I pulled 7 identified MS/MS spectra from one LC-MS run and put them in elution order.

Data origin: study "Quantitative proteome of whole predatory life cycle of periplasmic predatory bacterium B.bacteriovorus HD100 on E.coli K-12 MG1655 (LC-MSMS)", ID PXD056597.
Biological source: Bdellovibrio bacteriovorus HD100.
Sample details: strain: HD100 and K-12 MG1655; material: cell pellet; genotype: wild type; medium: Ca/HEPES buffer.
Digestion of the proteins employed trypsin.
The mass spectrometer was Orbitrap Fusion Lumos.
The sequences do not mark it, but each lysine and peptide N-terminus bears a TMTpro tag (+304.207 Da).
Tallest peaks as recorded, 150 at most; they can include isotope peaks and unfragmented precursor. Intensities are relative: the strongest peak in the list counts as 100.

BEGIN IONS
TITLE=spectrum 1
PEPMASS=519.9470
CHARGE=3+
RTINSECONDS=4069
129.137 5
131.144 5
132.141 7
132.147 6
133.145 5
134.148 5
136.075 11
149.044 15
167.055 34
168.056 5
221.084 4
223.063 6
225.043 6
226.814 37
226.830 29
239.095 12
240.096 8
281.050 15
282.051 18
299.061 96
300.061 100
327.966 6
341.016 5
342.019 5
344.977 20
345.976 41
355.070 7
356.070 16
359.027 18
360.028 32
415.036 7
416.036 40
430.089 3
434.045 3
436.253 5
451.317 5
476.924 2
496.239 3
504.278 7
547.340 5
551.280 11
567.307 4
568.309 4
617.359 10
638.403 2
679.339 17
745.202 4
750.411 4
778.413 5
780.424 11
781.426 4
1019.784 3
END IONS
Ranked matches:
#1 MDQVYIESIR | 0.85
Ion assignments:
* 129.137 = reporter
* 131.144 = reporter
* 132.141 = reporter
* 132.147 = reporter
* 133.145 = reporter
* 134.148 = reporter
* 136.075 = Y immonium
* 436.253 = b1
* 504.278 = y4
* 551.280 = b2
* 617.359 = y5
* 679.339 = b3
* 750.411 = a4
* 778.413 = b4
* 780.424 = y6
* 781.426 = y6 isotope

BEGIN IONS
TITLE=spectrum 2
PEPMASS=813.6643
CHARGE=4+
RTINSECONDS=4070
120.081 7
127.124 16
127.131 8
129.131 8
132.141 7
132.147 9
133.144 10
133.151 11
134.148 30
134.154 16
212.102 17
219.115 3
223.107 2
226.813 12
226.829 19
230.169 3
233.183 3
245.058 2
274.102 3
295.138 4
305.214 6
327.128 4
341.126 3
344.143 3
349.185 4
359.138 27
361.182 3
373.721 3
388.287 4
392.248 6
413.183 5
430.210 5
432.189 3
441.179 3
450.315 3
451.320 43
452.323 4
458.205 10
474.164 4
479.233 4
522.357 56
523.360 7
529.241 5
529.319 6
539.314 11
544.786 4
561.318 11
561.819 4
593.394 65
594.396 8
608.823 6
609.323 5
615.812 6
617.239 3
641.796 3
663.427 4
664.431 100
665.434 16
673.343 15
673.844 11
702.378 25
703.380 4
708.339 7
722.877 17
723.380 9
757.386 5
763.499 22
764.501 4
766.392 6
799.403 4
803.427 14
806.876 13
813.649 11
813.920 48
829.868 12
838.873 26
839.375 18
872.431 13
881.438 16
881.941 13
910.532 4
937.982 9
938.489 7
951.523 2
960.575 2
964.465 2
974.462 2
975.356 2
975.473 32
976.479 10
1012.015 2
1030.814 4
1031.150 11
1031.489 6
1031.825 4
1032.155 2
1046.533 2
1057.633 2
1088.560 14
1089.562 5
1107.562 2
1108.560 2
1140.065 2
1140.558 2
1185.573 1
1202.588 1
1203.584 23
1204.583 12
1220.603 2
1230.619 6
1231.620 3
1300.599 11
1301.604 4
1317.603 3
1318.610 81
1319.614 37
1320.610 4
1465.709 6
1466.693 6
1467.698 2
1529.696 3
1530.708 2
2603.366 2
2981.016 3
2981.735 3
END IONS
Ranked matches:
#1 GALNQYHQEVSTEIFPSEKESYS | 0.90
Ion assignments:
* 120.081 = F immonium
* 127.124 = reporter
* 127.131 = reporter
* 129.131 = reporter
* 132.141 = reporter
* 132.147 = reporter
* 133.144 = reporter
* 133.151 = reporter
* 134.148 = reporter
* 134.154 = reporter
* 305.214 = intact tag
* 608.823 = b8^2+
* 609.323 = b8^2+ isotope
* 615.812 = y8^2+
* 673.343 = b9^2+
* 673.844 = b9^2+ isotope
* 722.877 = b10^2+
* 723.380 = b10^2+ isotope
* 757.386 = b11-H2O^2+
* 766.392 = b11^2+
* 872.431 = b13-H2O^2+
* 881.438 = b13^2+
* 881.941 = b13^2+ isotope
* 937.982 = b14^2+
* 938.489 = b14^2+ isotope
* 951.523 = b6
* 1046.533 = y6
* 1230.619 = y8
* 1231.620 = y8 isotope

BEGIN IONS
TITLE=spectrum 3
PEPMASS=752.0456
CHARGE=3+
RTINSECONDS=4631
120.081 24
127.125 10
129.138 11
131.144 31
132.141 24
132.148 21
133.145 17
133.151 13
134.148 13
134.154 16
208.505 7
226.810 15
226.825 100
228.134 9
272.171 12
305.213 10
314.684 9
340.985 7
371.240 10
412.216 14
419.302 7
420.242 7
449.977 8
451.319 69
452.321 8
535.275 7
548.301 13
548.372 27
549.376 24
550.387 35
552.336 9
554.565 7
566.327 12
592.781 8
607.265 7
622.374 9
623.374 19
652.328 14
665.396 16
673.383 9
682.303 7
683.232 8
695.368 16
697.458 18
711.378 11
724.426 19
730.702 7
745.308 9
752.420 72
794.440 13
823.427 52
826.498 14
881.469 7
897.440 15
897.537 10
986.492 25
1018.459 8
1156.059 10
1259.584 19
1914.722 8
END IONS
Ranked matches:
#1 GGFVESFSLEGEPQDVPR | 0.90
Ion assignments:
* 120.081 = F immonium
* 127.125 = reporter
* 129.138 = reporter
* 131.144 = reporter
* 132.141 = reporter
* 132.148 = reporter
* 133.145 = reporter
* 133.151 = reporter
* 134.148 = reporter
* 134.154 = reporter
* 272.171 = y2
* 305.213 = intact tag
* 371.240 = y3
* 566.327 = b3
* 665.396 = b4
* 711.378 = y6
* 794.440 = b5
* 881.469 = b6
* 897.440 = y8
Looks chimeric with: QDFQYSEGVAEFVK, charge 3, m/z 752.40; its peaks: y1 451.319, b2 548.301, y2 550.387, b3 695.368, y3 697.458, b4 823.427, y4 826.498, y5 897.537, b5 986.492, b8 1259.584

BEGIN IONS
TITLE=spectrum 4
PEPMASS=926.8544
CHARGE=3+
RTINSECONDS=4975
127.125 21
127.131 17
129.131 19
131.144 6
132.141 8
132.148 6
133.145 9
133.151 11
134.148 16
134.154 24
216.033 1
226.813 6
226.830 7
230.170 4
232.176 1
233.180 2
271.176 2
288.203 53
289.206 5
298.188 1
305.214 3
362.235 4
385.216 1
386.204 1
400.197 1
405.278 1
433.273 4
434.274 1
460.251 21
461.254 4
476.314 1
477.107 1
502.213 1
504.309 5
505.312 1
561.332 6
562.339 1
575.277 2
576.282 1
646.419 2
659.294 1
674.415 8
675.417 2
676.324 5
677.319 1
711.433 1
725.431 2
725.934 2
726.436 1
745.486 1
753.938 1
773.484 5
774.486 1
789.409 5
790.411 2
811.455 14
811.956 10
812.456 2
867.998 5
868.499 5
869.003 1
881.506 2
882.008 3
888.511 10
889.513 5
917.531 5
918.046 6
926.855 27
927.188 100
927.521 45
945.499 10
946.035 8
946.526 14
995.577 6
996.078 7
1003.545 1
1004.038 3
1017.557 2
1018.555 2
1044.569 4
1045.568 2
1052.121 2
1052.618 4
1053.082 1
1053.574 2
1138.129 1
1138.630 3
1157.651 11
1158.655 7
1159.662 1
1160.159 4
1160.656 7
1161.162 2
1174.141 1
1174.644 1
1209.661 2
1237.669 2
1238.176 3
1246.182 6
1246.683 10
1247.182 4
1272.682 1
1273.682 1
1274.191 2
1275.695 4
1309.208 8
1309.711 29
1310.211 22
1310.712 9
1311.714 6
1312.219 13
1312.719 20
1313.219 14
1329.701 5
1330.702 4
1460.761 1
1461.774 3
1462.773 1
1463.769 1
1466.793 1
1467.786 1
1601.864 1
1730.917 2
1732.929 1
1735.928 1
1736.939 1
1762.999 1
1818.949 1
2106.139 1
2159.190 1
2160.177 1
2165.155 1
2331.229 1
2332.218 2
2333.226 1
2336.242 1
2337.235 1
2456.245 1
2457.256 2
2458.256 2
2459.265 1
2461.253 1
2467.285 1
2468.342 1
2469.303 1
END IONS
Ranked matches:
#1 GAAGIVDEKGDLVGVITDGDIR | 0.99
Ion assignments:
* 127.125 = reporter
* 127.131 = reporter
* 129.131 = reporter
* 131.144 = reporter
* 132.141 = reporter
* 132.148 = reporter
* 133.145 = reporter
* 133.151 = reporter
* 134.148 = reporter
* 134.154 = reporter
* 271.176 = y2-NH3
* 288.203 = y2
* 289.206 = y2 isotope
* 305.214 = intact tag
* 362.235 = b1
* 385.216 = y3-H2O
* 386.204 = y3-NH3
* 405.278 = a2
* 433.273 = b2
* 434.274 = b2 isotope
* 460.251 = y4
* 461.254 = y4 isotope
* 476.314 = a3
* 504.309 = b3
* 505.312 = b3 isotope
* 561.332 = b4
* 562.339 = b4 isotope
* 575.277 = y5
* 576.282 = y5 isotope
* 646.419 = a5
* 659.294 = y6-NH3
* 674.415 = b5
* 675.417 = b5 isotope
* 676.324 = y6
* 725.431 = b9^2+
* 725.934 = b9^2+ isotope
* 726.436 = b9^2+ 2nd isotope
* 745.486 = a6
* 753.938 = b10^2+
* 773.484 = b6
* 774.486 = b6 isotope
* 789.409 = y7
* 790.411 = y7 isotope
* 811.455 = b11^2+
* 811.956 = b11^2+ isotope
* 812.456 = b11^2+ 2nd isotope
* 867.998 = b12^2+
* 868.499 = b12^2+ isotope
* 869.003 = b12^2+ 2nd isotope
* 881.506 = y14^2+
* 882.008 = y14^2+ isotope
* 888.511 = b7
* 889.513 = b7 isotope
* 917.531 = b13^2+
* 926.855 = parent^3+
* 945.499 = y9
* 946.035 = b14^2+
* 995.577 = b15^2+
* 996.078 = b15^2+ isotope
* 1003.545 = y16^2+
* 1017.557 = b8
* 1018.555 = b8 isotope
* 1044.569 = y10
* 1045.568 = y10 isotope
* 1052.121 = b16^2+
* 1052.618 = b16^2+ isotope
* 1053.082 = y17^2+
* 1138.129 = y19^2+
* 1138.630 = y19^2+ isotope
* 1157.651 = y11
* 1158.655 = y11 isotope
* 1159.662 = y11 2nd isotope
* 1160.159 = b18^2+
* 1160.656 = b18^2+ isotope
* 1161.162 = b18^2+ 2nd isotope
* 1237.669 = b20-NH3^2+
* 1238.176 = b20-NH3^2+ isotope
* 1246.182 = b20^2+
* 1246.683 = b20^2+ isotope
* 1247.182 = b20^2+ 2nd isotope
* 1272.682 = y12
* 1273.682 = y12 isotope
* 1329.701 = y13
* 1330.702 = y13 isotope

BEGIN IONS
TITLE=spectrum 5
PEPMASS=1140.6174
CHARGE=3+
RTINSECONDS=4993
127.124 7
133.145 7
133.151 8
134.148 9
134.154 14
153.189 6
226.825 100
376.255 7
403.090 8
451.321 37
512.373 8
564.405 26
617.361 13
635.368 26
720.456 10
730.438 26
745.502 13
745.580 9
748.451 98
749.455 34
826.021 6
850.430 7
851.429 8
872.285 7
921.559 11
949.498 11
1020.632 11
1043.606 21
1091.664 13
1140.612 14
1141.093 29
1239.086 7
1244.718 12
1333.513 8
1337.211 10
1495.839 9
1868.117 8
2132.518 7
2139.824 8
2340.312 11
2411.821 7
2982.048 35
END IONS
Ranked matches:
#1 AATSLPPTPGGLTEVGGDGTSSAAVDEILK | 0.90
Ion assignments:
* 127.124 = reporter
* 133.145 = reporter
* 133.151 = reporter
* 134.148 = reporter
* 134.154 = reporter
* 376.255 = b1
* 451.321 = y1
* 564.405 = y2
* 617.361 = b4-H2O
* 635.368 = b4
* 720.456 = a5
* 730.438 = b5-H2O
* 748.451 = b5
* 749.455 = b5 isotope
* 921.559 = y5
* 1020.632 = y6
* 1043.606 = b8
* 1091.664 = y7

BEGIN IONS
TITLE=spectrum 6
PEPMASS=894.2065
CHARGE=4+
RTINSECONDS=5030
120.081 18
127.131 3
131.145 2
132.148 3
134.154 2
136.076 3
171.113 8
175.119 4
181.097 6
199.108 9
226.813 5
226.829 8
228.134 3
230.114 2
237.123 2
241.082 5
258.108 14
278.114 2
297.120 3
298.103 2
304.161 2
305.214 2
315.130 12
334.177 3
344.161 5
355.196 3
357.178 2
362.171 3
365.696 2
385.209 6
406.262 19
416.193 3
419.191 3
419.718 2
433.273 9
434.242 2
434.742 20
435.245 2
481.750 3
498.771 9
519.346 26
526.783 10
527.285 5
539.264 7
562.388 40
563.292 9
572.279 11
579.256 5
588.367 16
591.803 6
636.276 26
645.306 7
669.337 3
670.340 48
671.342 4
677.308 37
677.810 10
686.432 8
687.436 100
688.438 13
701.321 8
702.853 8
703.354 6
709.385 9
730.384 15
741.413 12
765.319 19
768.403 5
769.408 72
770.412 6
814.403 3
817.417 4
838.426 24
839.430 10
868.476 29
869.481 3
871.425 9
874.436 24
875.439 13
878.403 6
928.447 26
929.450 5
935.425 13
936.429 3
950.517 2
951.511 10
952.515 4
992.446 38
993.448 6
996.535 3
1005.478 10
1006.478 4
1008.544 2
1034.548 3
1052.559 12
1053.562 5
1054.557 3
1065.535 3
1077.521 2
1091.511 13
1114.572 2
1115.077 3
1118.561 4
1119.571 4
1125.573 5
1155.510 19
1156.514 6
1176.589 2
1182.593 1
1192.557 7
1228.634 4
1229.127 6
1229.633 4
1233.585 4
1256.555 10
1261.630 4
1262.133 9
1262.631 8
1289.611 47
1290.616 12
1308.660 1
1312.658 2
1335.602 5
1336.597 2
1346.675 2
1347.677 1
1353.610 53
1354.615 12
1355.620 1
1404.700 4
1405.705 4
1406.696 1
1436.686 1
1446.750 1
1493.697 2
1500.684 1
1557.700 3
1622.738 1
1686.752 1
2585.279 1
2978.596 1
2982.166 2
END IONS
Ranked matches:
#1 QFEEITPGMEKDDVLDLMGSPTQTQR | 0.90
Ion assignments:
* 120.081 = F immonium
* 127.131 = reporter
* 131.145 = reporter
* 132.148 = reporter
* 134.154 = reporter
* 175.119 = y1
* 305.214 = intact tag
* 365.696 = y6^2+
* 433.273 = b1
* 709.385 = b3
* 730.384 = y6
* 817.417 = y7
* 838.426 = b4
* 839.430 = b4 isotope
* 874.436 = y8
* 875.439 = y8 isotope
* 951.511 = b5
* 952.515 = b5 isotope
* 1005.478 = y9
* 1006.478 = y9 isotope
* 1034.548 = b6-H2O
* 1052.559 = b6
* 1053.562 = b6 isotope
* 1054.557 = b6 2nd isotope
* 1114.572 = b14^2+
* 1115.077 = b14^2+ isotope
* 1118.561 = y10
* 1119.571 = y10 isotope
* 1228.634 = b16^2+
* 1229.127 = b16^2+ isotope
* 1229.633 = b16^2+ 2nd isotope
* 1233.585 = y11
* 1261.630 = y20^2+
* 1262.133 = y20^2+ isotope
* 1262.631 = y20^2+ 2nd isotope
* 1346.675 = y12
* 1347.677 = y12 isotope

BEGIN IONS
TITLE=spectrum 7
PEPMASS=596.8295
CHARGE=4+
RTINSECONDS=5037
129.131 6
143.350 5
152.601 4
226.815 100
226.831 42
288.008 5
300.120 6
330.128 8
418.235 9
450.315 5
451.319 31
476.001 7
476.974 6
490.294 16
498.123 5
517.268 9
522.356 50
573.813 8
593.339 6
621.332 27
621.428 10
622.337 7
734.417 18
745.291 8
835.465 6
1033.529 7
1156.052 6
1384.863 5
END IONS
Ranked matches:
#1 QGMITESLAQAEEAVAK | 0.90
Ion assignments:
* 129.131 = reporter
* 330.128 = internal AEE
* 451.319 = y1
* 490.294 = b2
* 522.356 = y2
* 593.339 = a3
* 621.332 = b3
* 621.428 = y3
* 622.337 = b3 isotope
* 734.417 = b4
* 835.465 = b5
* 1033.529 = b7-H2O